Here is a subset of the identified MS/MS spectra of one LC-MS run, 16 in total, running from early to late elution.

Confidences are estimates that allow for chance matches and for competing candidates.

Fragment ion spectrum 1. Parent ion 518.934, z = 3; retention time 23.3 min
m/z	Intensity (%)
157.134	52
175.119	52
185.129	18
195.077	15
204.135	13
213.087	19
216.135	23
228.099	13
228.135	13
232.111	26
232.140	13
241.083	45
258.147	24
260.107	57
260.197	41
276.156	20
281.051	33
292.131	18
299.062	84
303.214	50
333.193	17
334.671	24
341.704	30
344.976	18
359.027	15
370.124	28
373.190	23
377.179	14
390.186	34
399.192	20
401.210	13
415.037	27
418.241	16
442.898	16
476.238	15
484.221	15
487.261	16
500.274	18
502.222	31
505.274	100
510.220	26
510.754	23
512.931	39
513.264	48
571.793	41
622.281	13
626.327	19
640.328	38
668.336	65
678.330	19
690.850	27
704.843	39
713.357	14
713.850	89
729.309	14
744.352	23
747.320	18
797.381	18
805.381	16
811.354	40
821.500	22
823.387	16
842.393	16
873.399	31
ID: LDRETEELRHEK, probable, 90%
PTMs: none | Backbone bonds with an ion: 6 of 11 | Species: Bombyx mori
Identified fragments: {"y2-H2O": 258.147, "y2": 276.156, "y5-NH3^2+": 333.193, "y5^2+": 341.704, "y10^3+": 442.898, "precursor-H2O^3+": 512.931, "precursor-NH3^3+": 513.264, "b9^2+": 571.793, "b10^2+": 640.328, "b11^2+": 704.843, "b6": 744.352, "b7": 873.399}

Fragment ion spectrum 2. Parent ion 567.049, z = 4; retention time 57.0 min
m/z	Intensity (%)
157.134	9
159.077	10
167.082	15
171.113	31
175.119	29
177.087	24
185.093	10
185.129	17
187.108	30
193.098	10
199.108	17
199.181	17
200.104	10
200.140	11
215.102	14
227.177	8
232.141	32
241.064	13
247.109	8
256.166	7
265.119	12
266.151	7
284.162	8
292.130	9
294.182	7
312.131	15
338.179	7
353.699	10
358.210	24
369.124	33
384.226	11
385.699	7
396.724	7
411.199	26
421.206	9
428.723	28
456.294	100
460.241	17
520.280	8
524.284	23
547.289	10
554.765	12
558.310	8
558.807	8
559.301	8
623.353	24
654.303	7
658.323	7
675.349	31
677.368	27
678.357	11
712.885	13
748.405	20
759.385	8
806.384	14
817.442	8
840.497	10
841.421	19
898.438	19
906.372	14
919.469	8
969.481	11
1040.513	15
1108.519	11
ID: SSHVIVM(+15.99)AATNRPNSIDPALR, probable, 90%
PTMs: oxidation on M7 | Backbone bonds with an ion: 9 of 20 | Species: Bombyx mori
Identified fragments: {"y1": 175.119, "b3": 312.131, "b7^2+": 385.699, "b4": 411.199, "y4": 456.294, "b5": 524.284, "b6": 623.353, "y12^2+": 677.368, "y13^2+": 712.885, "y14^2+": 748.405, "b8": 841.421}

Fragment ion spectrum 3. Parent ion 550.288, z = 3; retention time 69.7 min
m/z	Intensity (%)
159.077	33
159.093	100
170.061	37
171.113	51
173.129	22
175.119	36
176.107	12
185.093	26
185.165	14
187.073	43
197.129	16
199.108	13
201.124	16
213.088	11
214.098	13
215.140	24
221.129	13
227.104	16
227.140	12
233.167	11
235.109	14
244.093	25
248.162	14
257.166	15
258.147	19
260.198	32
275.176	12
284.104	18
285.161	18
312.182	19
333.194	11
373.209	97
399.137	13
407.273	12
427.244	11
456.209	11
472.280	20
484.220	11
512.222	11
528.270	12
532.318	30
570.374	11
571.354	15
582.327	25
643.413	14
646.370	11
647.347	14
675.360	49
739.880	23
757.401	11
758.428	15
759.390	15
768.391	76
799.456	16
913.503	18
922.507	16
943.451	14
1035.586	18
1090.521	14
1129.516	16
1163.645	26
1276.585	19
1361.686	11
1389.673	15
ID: LGEGEGALTREEFLK, confident, 99%
PTMs: none | Backbone bonds with an ion: 7 of 14
Identified fragments: {"b2": 171.113, "GEG internal": 244.093, "y2": 260.198, "y10^2+": 582.327, "y5-H2O": 647.347, "y12^2+": 675.360, "y13^2+": 739.880, "y14-H2O^2+": 759.390, "y14^2+": 768.391, "y7": 922.507, "y8": 1035.586, "y10": 1163.645, "b13": 1389.673}
Probably mixed in: WNDLVVPEK, charge 2, m/z 550.29; its peaks: y3 373.209, y4 472.280, y7 799.456, y8 913.503

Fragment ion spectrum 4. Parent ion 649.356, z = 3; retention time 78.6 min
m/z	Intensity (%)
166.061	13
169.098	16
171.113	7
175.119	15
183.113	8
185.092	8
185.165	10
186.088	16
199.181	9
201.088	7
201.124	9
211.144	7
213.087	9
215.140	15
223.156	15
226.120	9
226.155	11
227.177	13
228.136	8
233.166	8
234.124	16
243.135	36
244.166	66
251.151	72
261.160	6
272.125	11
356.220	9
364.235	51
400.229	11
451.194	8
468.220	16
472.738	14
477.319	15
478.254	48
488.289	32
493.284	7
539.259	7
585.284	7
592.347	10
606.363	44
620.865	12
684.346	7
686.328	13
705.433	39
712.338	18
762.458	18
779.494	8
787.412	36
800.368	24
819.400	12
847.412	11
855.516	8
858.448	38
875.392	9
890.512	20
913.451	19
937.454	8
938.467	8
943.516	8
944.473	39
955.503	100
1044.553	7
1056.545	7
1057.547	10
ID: LHIIEVGQTPAGNQPFPK, confident, 99%
PTMs: none | Backbone bonds with an ion: 12 of 17 | Species: Bombyx mori
Identified fragments: {"PA internal": 169.098, "GQ internal": 186.088, "II-CO internal": 199.181, "IE-CO internal": 215.140, "a2": 223.156, "QP internal": 226.120, "y2-H2O": 226.155, "II internal": 227.177, "IE internal": 243.135, "y2": 244.166, "b2": 251.151, "IIE internal": 356.220, "b3": 364.235, "PAGNQ internal": 468.220, "b4": 477.319, "y9^2+": 478.254, "y4": 488.289, "b5": 606.363, "b6": 705.433, "b7": 762.458, "y7": 787.412, "y8": 858.448, "b8": 890.512, "y9-NH3": 938.467, "y9": 955.503, "y10": 1056.545}

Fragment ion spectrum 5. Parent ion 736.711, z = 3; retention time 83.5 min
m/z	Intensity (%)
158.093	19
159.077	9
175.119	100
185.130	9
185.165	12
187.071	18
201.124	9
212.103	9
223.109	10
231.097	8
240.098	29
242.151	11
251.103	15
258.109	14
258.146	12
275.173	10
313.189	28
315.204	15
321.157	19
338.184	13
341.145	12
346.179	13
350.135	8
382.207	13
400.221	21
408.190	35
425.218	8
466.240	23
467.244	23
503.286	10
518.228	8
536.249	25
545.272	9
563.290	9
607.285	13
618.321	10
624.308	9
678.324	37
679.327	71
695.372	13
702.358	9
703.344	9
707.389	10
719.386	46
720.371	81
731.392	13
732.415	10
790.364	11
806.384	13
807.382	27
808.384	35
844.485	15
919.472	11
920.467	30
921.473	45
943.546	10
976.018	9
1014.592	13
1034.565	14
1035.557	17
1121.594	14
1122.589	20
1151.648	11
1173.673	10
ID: EQTEEQLAQHAVLLDDIQK, probable, 90%
PTMs: none | Backbone bonds with an ion: 10 of 18
Identified fragments: {"b2-H2O": 240.098, "b2": 258.109, "y2-NH3": 258.146, "y2": 275.173, "b3-H2O": 341.145, "y4": 503.286, "y5": 618.321, "y6": 731.392, "y13^2+": 732.415, "y7": 844.485, "y8": 943.546, "y17^2+": 976.018, "y9": 1014.592, "y10": 1151.648}

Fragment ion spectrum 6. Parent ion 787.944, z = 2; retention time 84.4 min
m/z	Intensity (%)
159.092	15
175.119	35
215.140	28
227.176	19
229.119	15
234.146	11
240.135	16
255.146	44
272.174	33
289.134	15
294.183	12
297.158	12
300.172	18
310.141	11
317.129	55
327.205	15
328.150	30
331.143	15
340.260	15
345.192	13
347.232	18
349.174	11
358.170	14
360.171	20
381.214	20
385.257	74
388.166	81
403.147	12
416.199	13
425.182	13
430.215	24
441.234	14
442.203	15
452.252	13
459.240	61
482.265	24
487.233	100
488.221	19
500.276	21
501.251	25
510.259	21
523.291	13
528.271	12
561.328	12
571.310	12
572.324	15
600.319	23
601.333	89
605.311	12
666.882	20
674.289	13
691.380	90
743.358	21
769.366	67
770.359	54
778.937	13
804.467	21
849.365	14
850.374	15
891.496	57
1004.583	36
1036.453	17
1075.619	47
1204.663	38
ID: ELKEALSLPAAASFK, confident, 99%
PTMs: none | Backbone bonds with an ion: 11 of 14 | Species: Bombyx mori
Identified fragments: {"a2": 215.140, "PAA internal": 240.135, "y2": 294.183, "y3": 381.214, "y4": 452.252, "b4-H2O": 482.265, "b4": 500.276, "y5": 523.291, "b5": 571.310, "y13^2+": 666.882, "y7": 691.380, "precursor-H2O^2+": 778.937, "y8": 804.467, "y9": 891.496, "y10": 1004.583, "y11": 1075.619, "y12": 1204.663}

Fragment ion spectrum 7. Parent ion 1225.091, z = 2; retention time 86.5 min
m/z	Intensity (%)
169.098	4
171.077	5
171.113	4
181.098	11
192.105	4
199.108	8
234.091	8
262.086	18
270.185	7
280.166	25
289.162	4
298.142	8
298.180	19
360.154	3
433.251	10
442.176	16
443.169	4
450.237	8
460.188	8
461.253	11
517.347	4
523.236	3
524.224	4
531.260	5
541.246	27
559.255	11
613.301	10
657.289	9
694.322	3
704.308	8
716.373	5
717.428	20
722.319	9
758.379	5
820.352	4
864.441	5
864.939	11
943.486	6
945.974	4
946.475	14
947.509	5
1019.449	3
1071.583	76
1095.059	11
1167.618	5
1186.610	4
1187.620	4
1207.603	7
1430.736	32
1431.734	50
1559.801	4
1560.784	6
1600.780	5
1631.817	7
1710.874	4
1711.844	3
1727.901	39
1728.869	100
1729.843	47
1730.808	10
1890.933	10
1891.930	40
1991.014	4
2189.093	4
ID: C(+57.02)TPTVYPAEPFDPAADAETLRK, probable, 90%
PTMs: carbamidomethylation on C1 | Backbone bonds with an ion: 9 of 21
Identified fragments: {"a2": 234.091, "b2": 262.086, "PTV-H2O internal": 280.166, "PAE internal": 298.142, "PTV internal": 298.180, "PFD internal": 360.154, "b4-H2O": 442.176, "b4": 460.188, "y4": 517.347, "a5": 531.260, "b5-H2O": 541.246, "b5": 559.255, "PAEPFD internal": 657.289, "a6": 694.322, "b6-H2O": 704.308, "y6": 717.428, "b6": 722.319, "y16^2+": 864.441, "y17^2+": 945.974, "b9": 1019.449, "y10": 1071.583, "y11": 1186.610, "y11 isotope": 1187.620, "y13": 1430.736, "y13 isotope": 1431.734, "y17": 1890.933}

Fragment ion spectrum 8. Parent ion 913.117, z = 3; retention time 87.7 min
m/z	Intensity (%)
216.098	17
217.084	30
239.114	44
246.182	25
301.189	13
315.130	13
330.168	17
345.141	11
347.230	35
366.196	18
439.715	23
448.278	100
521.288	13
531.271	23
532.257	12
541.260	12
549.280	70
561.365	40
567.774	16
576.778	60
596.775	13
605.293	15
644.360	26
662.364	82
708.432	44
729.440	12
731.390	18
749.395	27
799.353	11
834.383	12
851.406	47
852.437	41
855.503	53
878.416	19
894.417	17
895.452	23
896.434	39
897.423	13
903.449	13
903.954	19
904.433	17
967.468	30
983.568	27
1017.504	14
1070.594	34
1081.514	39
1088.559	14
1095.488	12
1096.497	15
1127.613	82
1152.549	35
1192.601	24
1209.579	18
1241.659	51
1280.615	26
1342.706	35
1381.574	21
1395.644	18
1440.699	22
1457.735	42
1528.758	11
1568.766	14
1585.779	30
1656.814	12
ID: HTGPGVLSM(+15.99)ANAGADTNGSQFFITTVK, confident, 99%
PTMs: oxidation on M9 | Backbone bonds with an ion: 21 of 26 | Species: Bombyx mori
Identified fragments: {"TN internal": 216.098, "DT internal": 217.084, "b2": 239.114, "y2": 246.182, "AGAD internal": 315.130, "GADT internal": 345.141, "y3": 347.230, "b8-H2O^2+": 366.196, "b9-H2O^2+": 439.715, "y4": 448.278, "a6": 521.288, "b6-H2O": 531.271, "b11-H2O^2+": 532.257, "b11^2+": 541.260, "b6": 549.280, "y5": 561.365, "b12-H2O^2+": 567.774, "b12^2+": 576.778, "b13-NH3^2+": 596.775, "b13^2+": 605.293, "b7-H2O": 644.360, "b7": 662.364, "y6": 708.432, "b8-H2O": 731.390, "b8": 749.395, "b18^2+": 834.383, "y7": 855.503, "b9-H2O": 878.416, "b9": 896.434, "b10": 967.468, "y8": 983.568, "y9": 1070.594, "b11": 1081.514, "b12-CH4SO": 1088.559, "y10": 1127.613, "b12": 1152.549, "b13": 1209.579, "y11": 1241.659, "b14": 1280.615, "y12": 1342.706, "b15": 1395.644, "y13-NH3": 1440.699, "y13": 1457.735, "y14": 1528.758, "y15-NH3": 1568.766, "y15": 1585.779, "y16": 1656.814}

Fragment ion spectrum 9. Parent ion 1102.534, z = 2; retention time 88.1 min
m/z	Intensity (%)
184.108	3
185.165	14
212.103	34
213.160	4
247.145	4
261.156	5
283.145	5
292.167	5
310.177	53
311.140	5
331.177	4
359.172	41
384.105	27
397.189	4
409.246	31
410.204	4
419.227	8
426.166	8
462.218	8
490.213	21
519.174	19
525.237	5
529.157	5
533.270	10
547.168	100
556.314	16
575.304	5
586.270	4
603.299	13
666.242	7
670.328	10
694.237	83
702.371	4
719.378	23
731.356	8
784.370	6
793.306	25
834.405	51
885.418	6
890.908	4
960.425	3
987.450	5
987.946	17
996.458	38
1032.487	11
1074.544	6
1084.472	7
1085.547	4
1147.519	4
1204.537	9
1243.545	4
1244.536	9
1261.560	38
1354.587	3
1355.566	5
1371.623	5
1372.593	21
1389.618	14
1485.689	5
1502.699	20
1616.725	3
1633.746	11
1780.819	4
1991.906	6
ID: VIPNFMLQGGDFTNHNGTGGK, confident, 99%
PTMs: none | Backbone bonds with an ion: 15 of 20
Identified fragments: {"a2": 185.165, "b2": 213.160, "y3": 261.156, "PNF internal": 359.172, "y5": 419.227, "PNFM internal": 490.213, "y6": 533.270, "PNFML internal": 603.299, "y7": 670.328, "b6": 702.371, "PNFMLQ internal": 731.356, "y8": 784.370, "y9": 885.418, "y17^2+": 890.908, "y19-H2O^2+": 987.450, "y19-NH3^2+": 987.946, "y19^2+": 996.458, "y10": 1032.487, "y11": 1147.519, "y12": 1204.537, "y13-H2O": 1243.545, "y13-NH3": 1244.536, "y13": 1261.560, "y14-NH3": 1372.593, "y14": 1389.618, "y15": 1502.699, "y16-NH3": 1616.725, "y16": 1633.746, "y17": 1780.819, "y19": 1991.906}

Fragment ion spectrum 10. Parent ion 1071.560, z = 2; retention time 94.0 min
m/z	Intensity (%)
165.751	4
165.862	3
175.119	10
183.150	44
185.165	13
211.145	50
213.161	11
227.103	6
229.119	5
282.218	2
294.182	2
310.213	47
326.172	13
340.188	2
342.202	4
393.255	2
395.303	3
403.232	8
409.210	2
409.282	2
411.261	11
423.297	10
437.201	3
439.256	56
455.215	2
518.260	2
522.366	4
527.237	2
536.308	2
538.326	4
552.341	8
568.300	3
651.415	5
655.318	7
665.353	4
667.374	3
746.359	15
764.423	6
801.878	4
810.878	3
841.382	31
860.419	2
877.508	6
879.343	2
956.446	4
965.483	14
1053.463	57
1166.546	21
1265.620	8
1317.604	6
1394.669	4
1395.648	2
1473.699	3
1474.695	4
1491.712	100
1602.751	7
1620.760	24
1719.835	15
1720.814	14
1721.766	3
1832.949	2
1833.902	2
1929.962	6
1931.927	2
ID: IVPIVEPEVLPDGEHDLDR, confident, 99%
PTMs: none | Backbone bonds with an ion: 14 of 18
Identified fragments: {"y1": 175.119, "PI-CO internal": 183.150, "a2": 185.165, "PI internal": 211.145, "b2": 213.161, "EP internal": 227.103, "VE internal": 229.119, "a3": 282.218, "b3": 310.213, "VEP internal": 326.172, "IVE internal": 342.202, "a4": 395.303, "y3": 403.232, "VPIV internal": 409.282, "b4": 423.297, "PIVE internal": 439.256, "VEPE internal": 455.215, "y4": 518.260, "b5": 522.366, "y9^2+": 527.237, "PIVEP internal": 536.308, "b6": 651.415, "y5": 655.318, "PIVEPE internal": 665.353, "y13^2+": 746.359, "y14-H2O^2+": 801.878, "y14^2+": 810.878, "y7": 841.382, "y15^2+": 860.419, "b8": 877.508, "y17^2+": 965.483, "y9": 1053.463, "y10": 1166.546, "y11": 1265.620, "y12": 1394.669, "y13-H2O": 1473.699, "y13-NH3": 1474.695, "y13": 1491.712, "y14-H2O": 1602.751, "y14": 1620.760, "y15": 1719.835, "y17": 1929.962}

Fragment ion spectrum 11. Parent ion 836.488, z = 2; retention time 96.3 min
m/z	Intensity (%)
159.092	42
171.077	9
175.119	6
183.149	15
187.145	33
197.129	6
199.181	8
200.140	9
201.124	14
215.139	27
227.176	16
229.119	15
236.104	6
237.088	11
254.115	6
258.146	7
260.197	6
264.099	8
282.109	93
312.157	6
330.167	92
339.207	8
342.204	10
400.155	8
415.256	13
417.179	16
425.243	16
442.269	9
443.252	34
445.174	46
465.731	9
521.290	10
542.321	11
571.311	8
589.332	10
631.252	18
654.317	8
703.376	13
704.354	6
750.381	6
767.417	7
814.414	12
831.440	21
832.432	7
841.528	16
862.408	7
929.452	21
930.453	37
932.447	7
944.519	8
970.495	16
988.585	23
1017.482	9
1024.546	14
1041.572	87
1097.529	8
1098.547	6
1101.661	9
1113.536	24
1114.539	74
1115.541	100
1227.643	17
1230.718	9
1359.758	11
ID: IAKEEIFGPVQSILK, probable, 90%
PTMs: none | Backbone bonds with an ion: 6 of 14
Identified fragments: {"y2": 260.197, "b4-NH3": 425.243, "b4": 442.269, "b5": 571.311, "y8": 841.528, "y9": 988.585, "y10": 1101.661, "y11": 1230.718, "y12": 1359.758}
Probably mixed in: TIDLLPSPGAGNEWAK, charge 2, m/z 834.93; its peaks: b2 215.139, b3 330.167, b4 443.252, y9 929.452, y11 1113.536

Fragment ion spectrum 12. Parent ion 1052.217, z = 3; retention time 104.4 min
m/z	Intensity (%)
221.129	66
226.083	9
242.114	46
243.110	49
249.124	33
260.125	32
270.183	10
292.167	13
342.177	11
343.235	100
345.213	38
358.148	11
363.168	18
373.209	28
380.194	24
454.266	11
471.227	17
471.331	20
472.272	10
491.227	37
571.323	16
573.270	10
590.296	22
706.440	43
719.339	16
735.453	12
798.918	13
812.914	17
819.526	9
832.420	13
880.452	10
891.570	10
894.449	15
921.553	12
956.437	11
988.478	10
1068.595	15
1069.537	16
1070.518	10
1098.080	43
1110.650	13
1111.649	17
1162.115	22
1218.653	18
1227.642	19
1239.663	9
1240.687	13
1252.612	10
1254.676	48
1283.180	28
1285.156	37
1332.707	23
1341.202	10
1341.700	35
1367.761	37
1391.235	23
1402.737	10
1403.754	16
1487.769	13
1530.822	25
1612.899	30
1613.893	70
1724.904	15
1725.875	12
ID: TFNQVEIKPEMIGHYLGEFSVTYKPVK, confident, 99%
PTMs: none | Backbone bonds with an ion: 13 of 26 | Species: Bombyx mori
Identified fragments: {"a2": 221.129, "NQ internal": 243.110, "b2": 249.124, "YK internal": 292.167, "NQV internal": 342.177, "y3": 343.235, "b3": 363.168, "PEMI internal": 471.227, "y4": 471.331, "b4": 491.227, "b5-NH3": 573.270, "b5": 590.296, "b6": 719.339, "b14^2+": 812.914, "b7": 832.420, "b15^2+": 894.449, "y20^2+": 1162.115, "y21^2+": 1218.653, "b22-NH3^2+": 1252.612, "y11": 1254.676, "y22^2+": 1283.180, "y23^2+": 1332.707, "y12": 1367.761, "b13": 1487.769, "y13": 1530.822, "y15": 1724.904}
Probably mixed in: TTGIVLDSGDGVSHTVPIYEGYALPHAILR, charge 3, m/z 1051.22; its peaks: b3 260.125, b4 373.209, y6 706.440, y7 819.526, y10 1110.650, y14 1612.899

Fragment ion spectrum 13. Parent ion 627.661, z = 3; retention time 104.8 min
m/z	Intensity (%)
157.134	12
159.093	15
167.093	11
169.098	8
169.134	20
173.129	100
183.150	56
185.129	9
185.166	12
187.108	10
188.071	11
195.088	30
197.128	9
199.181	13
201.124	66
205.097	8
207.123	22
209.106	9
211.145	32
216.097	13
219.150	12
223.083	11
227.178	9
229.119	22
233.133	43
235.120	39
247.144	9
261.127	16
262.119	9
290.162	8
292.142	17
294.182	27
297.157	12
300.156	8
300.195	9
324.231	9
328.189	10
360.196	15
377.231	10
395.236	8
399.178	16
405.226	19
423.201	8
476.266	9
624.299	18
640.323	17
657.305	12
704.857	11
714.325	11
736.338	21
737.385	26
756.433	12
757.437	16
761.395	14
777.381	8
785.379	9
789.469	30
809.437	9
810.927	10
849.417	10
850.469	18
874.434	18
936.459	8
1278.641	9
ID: M(+15.99)LVLDEADKLLSQDFK, probable, 90%
PTMs: oxidation on M1 | Backbone bonds with an ion: 7 of 15 | Species: Bombyx mori
Identified fragments: {"b2-CH4SO": 197.128, "a2": 233.133, "b2": 261.127, "y2": 294.182, "b3": 360.196, "y5": 624.299, "y12^2+": 704.857, "y6": 737.385, "y13^2+": 761.395, "y14^2+": 810.927, "y7": 850.469}

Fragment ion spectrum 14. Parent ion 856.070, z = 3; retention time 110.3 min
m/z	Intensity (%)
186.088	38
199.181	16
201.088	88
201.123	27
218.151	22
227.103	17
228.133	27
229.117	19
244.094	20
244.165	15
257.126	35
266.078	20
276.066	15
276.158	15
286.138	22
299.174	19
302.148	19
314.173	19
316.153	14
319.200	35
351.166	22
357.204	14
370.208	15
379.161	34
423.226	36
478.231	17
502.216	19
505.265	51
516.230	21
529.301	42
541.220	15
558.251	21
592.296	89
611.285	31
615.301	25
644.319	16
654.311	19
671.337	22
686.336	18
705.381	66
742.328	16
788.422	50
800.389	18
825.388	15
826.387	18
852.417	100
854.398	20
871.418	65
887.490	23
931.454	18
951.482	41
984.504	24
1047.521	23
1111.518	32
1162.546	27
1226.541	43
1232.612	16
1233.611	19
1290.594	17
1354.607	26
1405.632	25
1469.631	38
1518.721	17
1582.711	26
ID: AEISDVANAILDGADC(+57.02)VM(+15.99)LSGETAK, confident, 99%
PTMs: carbamidomethylation on C16 and oxidation on M18 | Backbone bonds with an ion: 19 of 24
Identified fragments: {"AN internal": 186.088, "b2": 201.088, "y2-NH3": 201.123, "y2": 218.151, "LD internal": 229.117, "DGA internal": 244.094, "ANA internal": 257.126, "DC(+57.02) internal": 276.066, "NAI internal": 299.174, "b3": 314.173, "ISD internal": 316.153, "y3": 319.200, "ANAI internal": 370.208, "y5": 505.265, "b5": 516.230, "y6": 592.296, "b6": 615.301, "b7": 686.336, "y7": 705.381, "y8-CH4SO": 788.422, "b8": 800.389, "y8": 852.417, "b9-NH3": 854.398, "b9": 871.418, "y9-CH4SO": 887.490, "y9": 951.482, "b10": 984.504, "y10-CH4SO": 1047.521, "y10": 1111.518, "y11-CH4SO": 1162.546, "y11": 1226.541, "y13": 1354.607, "y14-CH4SO": 1405.632, "y14": 1469.631, "y15-CH4SO": 1518.721, "y15": 1582.711}

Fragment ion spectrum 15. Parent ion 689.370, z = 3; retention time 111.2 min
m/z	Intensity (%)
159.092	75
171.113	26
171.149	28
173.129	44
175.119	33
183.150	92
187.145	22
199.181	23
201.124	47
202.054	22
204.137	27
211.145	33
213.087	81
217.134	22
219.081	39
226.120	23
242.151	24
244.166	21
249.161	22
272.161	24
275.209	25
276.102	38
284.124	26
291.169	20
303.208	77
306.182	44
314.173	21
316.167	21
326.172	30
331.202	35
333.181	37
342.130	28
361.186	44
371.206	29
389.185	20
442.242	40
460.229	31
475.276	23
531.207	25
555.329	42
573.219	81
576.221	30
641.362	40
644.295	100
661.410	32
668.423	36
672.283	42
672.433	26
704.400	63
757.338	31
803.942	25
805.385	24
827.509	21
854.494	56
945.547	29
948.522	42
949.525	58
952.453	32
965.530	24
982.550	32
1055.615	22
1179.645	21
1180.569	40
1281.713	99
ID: AM(+15.99)GLAPDLPEDLYYLIKK, probable, 90%
PTMs: oxidation on M2 | Backbone bonds with an ion: 8 of 17 | Species: Bombyx mori
Identified fragments: {"b2": 219.081, "y2": 275.209, "b3": 276.102, "b4": 389.185, "b5": 460.229, "y10^2+": 641.362, "y13^2+": 803.942, "y6": 827.509, "y8": 1055.615, "y10": 1281.713}

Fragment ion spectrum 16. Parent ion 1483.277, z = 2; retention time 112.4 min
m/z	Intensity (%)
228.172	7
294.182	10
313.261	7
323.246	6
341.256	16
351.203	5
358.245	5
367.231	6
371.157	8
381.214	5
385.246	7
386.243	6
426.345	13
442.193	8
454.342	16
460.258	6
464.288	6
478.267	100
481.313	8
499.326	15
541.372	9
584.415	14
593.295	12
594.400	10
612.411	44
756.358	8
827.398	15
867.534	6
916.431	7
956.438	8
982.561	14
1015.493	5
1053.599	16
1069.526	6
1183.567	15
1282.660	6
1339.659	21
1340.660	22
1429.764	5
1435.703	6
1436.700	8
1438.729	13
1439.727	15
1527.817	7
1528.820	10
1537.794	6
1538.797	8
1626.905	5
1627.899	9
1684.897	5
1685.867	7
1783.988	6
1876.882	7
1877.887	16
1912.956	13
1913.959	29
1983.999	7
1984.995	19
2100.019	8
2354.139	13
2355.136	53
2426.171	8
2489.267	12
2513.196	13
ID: KVIISAPSADAPMFVVGVNLEAYDPSFK, confident, 99%
PTMs: none | Backbone bonds with an ion: 20 of 27
Identified fragments: {"b2": 228.172, "y2": 294.182, "a3": 313.261, "b3-H2O": 323.246, "b3": 341.256, "PSAD internal": 371.157, "y3": 381.214, "IISA internal": 385.246, "a4": 426.345, "PSADA internal": 442.193, "b4": 454.342, "y4-H2O": 460.258, "y4": 478.267, "b5": 541.372, "a6": 584.415, "y5": 593.295, "b6-H2O": 594.400, "b6": 612.411, "y6": 756.358, "y7": 827.398, "b9": 867.534, "y8": 956.438, "b10": 982.561, "b11": 1053.599, "y9": 1069.526, "y10": 1183.567, "y12": 1339.659, "y12 isotope": 1340.660, "y13": 1438.729, "y13 isotope": 1439.727, "b15": 1527.817, "b15 isotope": 1528.820, "y14": 1537.794, "y14 isotope": 1538.797, "b16": 1626.905, "b16 isotope": 1627.899, "y17": 1912.956, "y18": 1983.999, "y22": 2354.139}

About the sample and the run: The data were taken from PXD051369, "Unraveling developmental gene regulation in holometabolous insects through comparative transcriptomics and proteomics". This one is from Bombyx mori. Peptides were produced with trypsin as the protease. Fragment spectra were generated by HCD and measured on Orbitrap Exploris 480.